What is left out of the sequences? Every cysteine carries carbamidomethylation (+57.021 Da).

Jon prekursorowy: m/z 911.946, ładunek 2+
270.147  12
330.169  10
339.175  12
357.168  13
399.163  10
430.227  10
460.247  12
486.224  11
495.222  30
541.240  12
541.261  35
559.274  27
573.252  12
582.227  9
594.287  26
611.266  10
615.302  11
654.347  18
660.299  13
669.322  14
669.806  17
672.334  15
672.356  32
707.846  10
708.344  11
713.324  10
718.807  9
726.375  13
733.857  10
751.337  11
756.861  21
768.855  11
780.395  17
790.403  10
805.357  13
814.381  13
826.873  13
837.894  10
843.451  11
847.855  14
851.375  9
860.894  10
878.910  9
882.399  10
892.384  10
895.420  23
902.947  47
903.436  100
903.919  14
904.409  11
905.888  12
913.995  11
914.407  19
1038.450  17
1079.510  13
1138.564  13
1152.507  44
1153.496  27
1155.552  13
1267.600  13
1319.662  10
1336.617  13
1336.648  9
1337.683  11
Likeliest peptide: ENIESINKDSVVCSTK
How sure: 99%
Modified residues: only the fixed ones
Monoisotopic mass: 1821.8778 Da
Cleavages seen: 8 of 15
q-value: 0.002
Peak assignments: int(KDSV) (430.227) | b4+ (486.224) | y4+ (495.222) | b5+ (573.252) | y5+ (594.287) | b11++ (615.302) | b6-NH3+ (669.322) | y13++ (733.857) | y7+ (780.395) | y14++ (790.403) | y8+ (895.420) | parent-H2O++ (902.947) | parent-NH3++ (903.436) | y12-H2O+ (1319.662) | y12+ (1337.683)

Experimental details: Sample: Adineta vaga. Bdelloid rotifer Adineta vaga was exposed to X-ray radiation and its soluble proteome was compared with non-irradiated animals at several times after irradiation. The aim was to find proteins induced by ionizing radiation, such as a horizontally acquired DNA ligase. Sample conditions: material: whole animal soluble protein extract. Enzyme used for proteolysis: trypsin. Data were collected on timsTOF Pro.